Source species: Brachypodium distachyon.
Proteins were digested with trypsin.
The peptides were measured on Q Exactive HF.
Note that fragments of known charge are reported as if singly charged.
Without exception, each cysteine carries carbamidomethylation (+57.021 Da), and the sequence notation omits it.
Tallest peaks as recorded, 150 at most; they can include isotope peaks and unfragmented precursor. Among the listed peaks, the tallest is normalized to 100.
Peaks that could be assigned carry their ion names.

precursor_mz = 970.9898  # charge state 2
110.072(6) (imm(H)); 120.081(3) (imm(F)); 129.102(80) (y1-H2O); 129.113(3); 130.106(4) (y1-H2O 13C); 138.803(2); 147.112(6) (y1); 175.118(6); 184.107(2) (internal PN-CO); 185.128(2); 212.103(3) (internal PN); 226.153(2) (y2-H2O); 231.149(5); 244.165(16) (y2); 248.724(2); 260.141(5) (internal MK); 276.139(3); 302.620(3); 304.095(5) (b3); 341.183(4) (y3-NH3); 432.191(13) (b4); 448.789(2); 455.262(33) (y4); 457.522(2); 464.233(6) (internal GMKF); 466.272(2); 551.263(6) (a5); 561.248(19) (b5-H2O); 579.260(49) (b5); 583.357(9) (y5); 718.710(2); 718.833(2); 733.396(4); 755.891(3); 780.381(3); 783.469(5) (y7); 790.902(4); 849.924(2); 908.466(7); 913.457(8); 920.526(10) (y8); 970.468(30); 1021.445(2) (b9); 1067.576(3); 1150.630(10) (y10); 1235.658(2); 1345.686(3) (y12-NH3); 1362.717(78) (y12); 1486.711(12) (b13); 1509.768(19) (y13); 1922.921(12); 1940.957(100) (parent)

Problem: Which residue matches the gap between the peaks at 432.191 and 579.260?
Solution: Taking the difference yields 147.069, in agreement with phenylalanine (F), residue mass 147.068.

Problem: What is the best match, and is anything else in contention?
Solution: DGMKFPDMVHSLKPNPK
Est. probability: 99%
Next best: none found

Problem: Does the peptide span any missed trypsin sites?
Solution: Yes, 1: after K4.

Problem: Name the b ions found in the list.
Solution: b3, b4, b5, b9 and b13.

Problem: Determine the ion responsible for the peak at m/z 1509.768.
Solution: m/z 1509.768 is due to y13, that is, the last 13 residues (FPDMVHSLKPNPK), charge 1+.

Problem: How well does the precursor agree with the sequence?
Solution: The theoretical value, m/z 970.9897, yields a relative error of +0.1 ppm.